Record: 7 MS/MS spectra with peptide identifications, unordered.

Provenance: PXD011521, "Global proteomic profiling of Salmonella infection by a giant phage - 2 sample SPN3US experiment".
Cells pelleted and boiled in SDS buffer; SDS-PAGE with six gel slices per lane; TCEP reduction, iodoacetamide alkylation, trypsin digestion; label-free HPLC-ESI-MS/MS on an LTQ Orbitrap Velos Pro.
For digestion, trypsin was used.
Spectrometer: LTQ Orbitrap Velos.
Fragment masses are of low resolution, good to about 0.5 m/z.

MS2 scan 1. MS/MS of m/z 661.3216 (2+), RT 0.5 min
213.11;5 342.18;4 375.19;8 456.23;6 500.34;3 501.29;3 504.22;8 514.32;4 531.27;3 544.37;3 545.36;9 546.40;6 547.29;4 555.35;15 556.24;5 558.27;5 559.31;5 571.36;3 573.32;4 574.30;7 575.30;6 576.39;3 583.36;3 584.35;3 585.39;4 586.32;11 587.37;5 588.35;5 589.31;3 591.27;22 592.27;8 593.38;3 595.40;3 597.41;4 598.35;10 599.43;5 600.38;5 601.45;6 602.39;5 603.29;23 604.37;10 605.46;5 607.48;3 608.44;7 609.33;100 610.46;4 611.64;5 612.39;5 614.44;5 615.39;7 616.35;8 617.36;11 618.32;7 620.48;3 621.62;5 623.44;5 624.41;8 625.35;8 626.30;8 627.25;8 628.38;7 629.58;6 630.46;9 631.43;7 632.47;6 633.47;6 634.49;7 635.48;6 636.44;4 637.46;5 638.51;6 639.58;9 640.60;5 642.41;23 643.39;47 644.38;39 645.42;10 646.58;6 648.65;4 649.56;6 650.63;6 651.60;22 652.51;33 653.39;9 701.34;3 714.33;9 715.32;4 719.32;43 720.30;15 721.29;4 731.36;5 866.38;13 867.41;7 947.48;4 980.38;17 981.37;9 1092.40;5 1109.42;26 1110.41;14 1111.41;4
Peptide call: VIENFGASEGGNK
Confidence: very strong, 99%
Modifications: none | Elemental formula: C56H88N16O21 | Mass error: -1.8 ppm | Share of listed intensity explained: 38% | Bond coverage: 7 of 12
Ion assignments: [(213.11, "b2"), (342.18, "b3"), (375.19, "y4"), (456.23, "b4"), (504.22, "y5"), (555.35, "y11²⁺"), (573.32, "y6-H2O"), (586.32, "b5-NH3"), (587.37, "b5-NH3 iso1"), (591.27, "y6"), (592.27, "y6 iso1"), (603.29, "b5"), (604.37, "b5 iso1"), (642.41, "b6-H2O"), (652.51, "p-H2O²⁺"), (701.34, "y8-H2O"), (714.33, "b7-NH3"), (715.32, "b7-NH3 iso1"), (719.32, "y8"), (720.30, "y8 iso1"), (731.36, "b7"), (866.38, "y9"), (867.41, "y9 iso1"), (947.48, "b9"), (980.38, "y10"), (981.37, "y10 iso1"), (1092.40, "y11-NH3"), (1109.42, "y11"), (1110.41, "y11 iso1")]

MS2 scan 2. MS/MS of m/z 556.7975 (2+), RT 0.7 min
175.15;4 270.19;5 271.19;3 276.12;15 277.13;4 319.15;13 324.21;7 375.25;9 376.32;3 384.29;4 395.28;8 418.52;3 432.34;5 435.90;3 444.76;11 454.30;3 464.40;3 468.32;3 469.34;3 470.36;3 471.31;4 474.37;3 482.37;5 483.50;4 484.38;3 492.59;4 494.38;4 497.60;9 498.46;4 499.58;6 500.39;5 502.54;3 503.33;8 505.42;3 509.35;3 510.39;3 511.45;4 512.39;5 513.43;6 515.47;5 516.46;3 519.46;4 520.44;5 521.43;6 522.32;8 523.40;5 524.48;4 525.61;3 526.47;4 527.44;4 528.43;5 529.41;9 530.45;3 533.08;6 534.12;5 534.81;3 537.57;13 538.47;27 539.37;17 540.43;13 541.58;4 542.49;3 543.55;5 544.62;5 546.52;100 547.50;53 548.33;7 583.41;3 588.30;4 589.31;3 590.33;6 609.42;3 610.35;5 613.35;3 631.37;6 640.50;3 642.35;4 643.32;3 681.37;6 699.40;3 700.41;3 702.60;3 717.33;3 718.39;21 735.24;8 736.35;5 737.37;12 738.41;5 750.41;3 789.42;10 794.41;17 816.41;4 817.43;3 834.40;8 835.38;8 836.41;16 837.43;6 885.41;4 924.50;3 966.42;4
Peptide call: [-17.0265]-QIVASQAIGDK
Confidence: very strong, 99%
Modifications: cyclisation to pyroglutamate on the N-terminus | Elemental formula: C48H81N13O17 | Mass error: -6.2 ppm | Share of listed intensity explained: 19% | Bond coverage: 8 of 10
Ion assignments: [(319.15, "y3"), (324.21, "b3"), (395.28, "b4"), (432.34, "y4"), (444.76, "y9²⁺"), (482.37, "b5"), (503.33, "y5"), (610.35, "b6"), (613.35, "y6-H2O"), (631.37, "y6"), (681.37, "b7"), (718.39, "y7"), (789.42, "y8"), (794.41, "b8"), (834.40, "b9-NH3"), (966.42, "b10")]

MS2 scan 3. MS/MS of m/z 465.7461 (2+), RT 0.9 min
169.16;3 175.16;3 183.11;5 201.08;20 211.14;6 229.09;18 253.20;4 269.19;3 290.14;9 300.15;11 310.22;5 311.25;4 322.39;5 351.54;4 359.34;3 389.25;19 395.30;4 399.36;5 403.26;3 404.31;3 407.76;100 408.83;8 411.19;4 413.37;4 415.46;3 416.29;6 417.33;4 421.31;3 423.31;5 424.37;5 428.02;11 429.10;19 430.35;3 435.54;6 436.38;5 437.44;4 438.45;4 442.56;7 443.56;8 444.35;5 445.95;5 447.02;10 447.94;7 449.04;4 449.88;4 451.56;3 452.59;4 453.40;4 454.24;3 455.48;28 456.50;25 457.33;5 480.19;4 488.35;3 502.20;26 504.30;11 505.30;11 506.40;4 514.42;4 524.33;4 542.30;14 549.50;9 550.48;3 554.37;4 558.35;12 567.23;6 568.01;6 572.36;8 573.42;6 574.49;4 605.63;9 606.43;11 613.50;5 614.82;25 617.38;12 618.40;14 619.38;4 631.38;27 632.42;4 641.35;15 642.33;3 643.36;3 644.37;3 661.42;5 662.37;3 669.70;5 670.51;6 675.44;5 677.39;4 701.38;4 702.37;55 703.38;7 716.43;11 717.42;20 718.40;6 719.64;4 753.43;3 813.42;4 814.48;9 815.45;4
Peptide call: DLAELVDR
Confidence: very strong, 99%
Modifications: none | Elemental formula: C39H67N11O15 | Mass error: -4.5 ppm | Share of listed intensity explained: 30% | Bond coverage: 6 of 7
Ion assignments: [(175.16, "y1"), (201.08, "a2"), (211.14, "b2-H2O"), (229.09, "b2"), (290.14, "y2"), (300.15, "b3"), (389.25, "y3"), (411.19, "b4-H2O"), (429.10, "b4"), (502.20, "y4"), (524.33, "b5-H2O"), (542.30, "b5"), (631.38, "y5"), (632.42, "y5 iso1"), (641.35, "b6"), (642.33, "b6 iso1"), (702.37, "y6"), (703.38, "y6 iso1")]

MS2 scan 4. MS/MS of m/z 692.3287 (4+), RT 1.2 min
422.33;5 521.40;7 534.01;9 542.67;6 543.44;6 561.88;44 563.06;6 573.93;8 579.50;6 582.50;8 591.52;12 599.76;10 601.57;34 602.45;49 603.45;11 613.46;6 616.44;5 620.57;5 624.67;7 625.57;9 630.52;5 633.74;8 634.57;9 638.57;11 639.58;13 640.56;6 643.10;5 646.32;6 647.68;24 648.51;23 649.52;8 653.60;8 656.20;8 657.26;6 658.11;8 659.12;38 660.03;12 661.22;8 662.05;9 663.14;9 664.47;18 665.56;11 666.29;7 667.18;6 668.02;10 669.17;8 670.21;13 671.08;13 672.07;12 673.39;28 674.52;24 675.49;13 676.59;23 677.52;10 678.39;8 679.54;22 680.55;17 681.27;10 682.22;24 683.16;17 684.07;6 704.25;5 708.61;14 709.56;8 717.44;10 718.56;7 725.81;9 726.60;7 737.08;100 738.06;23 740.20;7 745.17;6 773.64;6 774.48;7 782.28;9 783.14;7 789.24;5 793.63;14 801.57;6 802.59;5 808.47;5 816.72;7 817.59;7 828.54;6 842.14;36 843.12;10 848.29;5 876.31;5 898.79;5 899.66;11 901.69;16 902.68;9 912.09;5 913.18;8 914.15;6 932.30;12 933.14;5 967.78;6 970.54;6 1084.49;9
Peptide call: YRYEQDDNPLGVIGSFTYTEKDR
Confidence: very strong, 99%
Modifications: none | Elemental formula: C122H180N32O42 | Mass error: -2.7 ppm | Share of listed intensity explained: 31% | Bond coverage: 8 of 22
Ion assignments: [(561.88, "y15³⁺"), (591.52, "b9²⁺"), (602.45, "y10²⁺"), (659.12, "y11²⁺"), (676.59, "b11²⁺ or y18³⁺"), (708.61, "y12²⁺"), (725.81, "b12²⁺"), (737.08, "y13²⁺"), (740.20, "b5"), (782.28, "b13²⁺"), (793.63, "y14²⁺"), (842.14, "y15²⁺"), (970.54, "b7"), (1084.49, "b8")]

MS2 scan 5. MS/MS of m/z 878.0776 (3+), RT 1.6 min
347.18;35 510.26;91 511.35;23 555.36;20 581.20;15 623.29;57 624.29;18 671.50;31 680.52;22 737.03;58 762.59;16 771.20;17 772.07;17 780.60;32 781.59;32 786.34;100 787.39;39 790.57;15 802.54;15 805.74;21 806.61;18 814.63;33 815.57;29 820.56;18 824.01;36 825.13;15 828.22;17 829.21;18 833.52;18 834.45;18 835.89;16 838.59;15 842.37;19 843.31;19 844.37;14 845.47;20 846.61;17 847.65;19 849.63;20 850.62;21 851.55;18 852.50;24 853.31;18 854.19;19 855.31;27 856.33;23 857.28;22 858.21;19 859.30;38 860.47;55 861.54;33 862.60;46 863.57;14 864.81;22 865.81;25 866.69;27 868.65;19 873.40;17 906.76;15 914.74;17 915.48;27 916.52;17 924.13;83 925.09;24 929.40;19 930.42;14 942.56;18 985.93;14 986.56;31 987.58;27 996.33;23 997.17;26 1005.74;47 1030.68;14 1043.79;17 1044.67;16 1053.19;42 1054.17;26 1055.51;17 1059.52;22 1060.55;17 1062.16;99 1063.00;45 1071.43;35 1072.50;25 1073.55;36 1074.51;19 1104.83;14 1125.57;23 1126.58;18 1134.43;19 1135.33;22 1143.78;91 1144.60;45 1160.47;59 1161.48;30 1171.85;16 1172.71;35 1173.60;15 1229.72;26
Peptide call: YRYEDDSPVSFISSLSYLYGDR
Confidence: very strong, 99%
Modifications: none | Elemental formula: C119H170N28O40 | Mass error: -0.7 ppm | Share of listed intensity explained: 43% | Bond coverage: 13 of 21
Ion assignments: [(347.18, "y3"), (510.26, "y4"), (511.35, "y4 iso1"), (623.29, "y5"), (624.29, "y5 iso1"), (680.52, "b11²⁺"), (737.03, "b12²⁺"), (780.60, "b13²⁺"), (786.34, "y6"), (787.39, "y6 iso1"), (824.01, "b14²⁺ or y21³⁺"), (842.37, "b6"), (852.50, "y15²⁺"), (873.40, "y7"), (924.13, "b16²⁺"), (929.40, "b7"), (930.42, "b7 iso1"), (986.56, "y8"), (1005.74, "b17²⁺"), (1055.51, "y9-H2O"), (1062.16, "b18²⁺"), (1073.55, "y9"), (1074.51, "y9 iso1"), (1125.57, "b9"), (1126.58, "b9 iso1"), (1143.78, "b19²⁺"), (1160.47, "y10"), (1161.48, "y10 iso1"), (1229.72, "b21²⁺")]

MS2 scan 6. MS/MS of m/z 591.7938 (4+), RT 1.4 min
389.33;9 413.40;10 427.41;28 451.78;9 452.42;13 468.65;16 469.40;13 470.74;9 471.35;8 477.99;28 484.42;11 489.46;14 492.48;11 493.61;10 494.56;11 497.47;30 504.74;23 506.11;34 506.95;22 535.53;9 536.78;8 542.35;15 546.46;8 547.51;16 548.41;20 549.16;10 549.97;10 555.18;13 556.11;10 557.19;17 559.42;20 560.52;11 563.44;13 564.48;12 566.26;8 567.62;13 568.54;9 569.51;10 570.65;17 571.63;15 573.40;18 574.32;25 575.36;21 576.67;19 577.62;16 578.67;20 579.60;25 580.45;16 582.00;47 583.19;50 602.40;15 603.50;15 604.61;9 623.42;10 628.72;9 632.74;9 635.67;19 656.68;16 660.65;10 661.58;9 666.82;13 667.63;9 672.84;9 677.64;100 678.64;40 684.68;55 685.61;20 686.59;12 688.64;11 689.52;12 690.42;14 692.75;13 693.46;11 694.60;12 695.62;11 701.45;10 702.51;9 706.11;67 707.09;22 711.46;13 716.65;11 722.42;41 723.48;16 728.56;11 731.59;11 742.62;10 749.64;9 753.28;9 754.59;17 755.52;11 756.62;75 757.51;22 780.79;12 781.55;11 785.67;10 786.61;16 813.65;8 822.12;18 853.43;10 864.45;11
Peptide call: GPGHPLYMTGPAAHIYDGFIHL
Confidence: strong, 95%
Modifications: none | Elemental formula: C111H158N28O28S | Mass error: -2.5 ppm | Share of listed intensity explained: 22% | Bond coverage: 6 of 21
Ion assignments: [(506.11, "b10²⁺"), (677.64, "y12²⁺"), (701.45, "y6"), (706.11, "y13²⁺"), (722.42, "b7"), (723.48, "b7 iso1"), (756.62, "y14²⁺"), (822.12, "y15²⁺"), (853.43, "b8"), (864.45, "y7")]

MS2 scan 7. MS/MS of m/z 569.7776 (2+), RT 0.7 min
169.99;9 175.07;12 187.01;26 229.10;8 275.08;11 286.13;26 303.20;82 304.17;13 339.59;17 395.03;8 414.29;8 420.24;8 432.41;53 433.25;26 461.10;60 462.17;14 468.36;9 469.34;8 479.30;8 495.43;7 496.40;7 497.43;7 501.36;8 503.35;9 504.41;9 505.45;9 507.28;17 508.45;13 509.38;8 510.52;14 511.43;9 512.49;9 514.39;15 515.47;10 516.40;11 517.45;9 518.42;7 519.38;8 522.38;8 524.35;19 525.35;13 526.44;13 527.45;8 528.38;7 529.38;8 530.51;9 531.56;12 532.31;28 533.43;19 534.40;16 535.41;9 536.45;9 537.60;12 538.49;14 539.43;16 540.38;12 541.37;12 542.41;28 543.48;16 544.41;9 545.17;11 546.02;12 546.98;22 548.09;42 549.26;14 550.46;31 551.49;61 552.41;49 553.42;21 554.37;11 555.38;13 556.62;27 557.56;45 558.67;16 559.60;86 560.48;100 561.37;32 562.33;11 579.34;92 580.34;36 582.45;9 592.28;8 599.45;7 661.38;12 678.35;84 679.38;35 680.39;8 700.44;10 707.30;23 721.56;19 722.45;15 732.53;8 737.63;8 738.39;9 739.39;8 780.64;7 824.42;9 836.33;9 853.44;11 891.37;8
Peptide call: [-17.0265]-QYGEVFEKR
Confidence: very strong, 99%
Modifications: cyclisation to pyroglutamate on the N-terminus | Elemental formula: C52H75N13O16 | Mass error: -4.2 ppm | Share of listed intensity explained: 31% | Bond coverage: 7 of 8
Ion assignments: [(175.07, "y1"), (275.08, "b2"), (303.20, "y2"), (414.29, "y3-H2O"), (461.10, "b4"), (462.17, "b4 iso1"), (514.39, "y8²⁺"), (560.48, "p-H2O²⁺"), (579.34, "y4"), (580.34, "y4 iso1"), (661.38, "y5-NH3"), (678.35, "y5"), (679.38, "y5 iso1"), (707.30, "b6"), (836.33, "b7")]